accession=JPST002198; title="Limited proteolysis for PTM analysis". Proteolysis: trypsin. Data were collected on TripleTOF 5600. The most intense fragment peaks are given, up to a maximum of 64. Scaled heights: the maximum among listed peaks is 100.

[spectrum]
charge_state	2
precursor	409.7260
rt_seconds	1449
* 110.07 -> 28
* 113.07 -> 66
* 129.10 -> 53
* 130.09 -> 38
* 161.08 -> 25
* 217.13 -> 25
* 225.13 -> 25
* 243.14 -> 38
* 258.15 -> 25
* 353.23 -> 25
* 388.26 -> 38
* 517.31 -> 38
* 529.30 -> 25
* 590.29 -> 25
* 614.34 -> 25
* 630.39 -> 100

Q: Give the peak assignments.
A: {"y3": 388.26, "y4": 517.31, "y5": 630.39, "y1-H2O": 129.10, "y2-NH3": 258.15, "a2": 161.08}

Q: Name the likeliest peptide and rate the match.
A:
1. GMIELQK [fairly high, 95%]

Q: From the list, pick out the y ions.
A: y3, y4 and y5.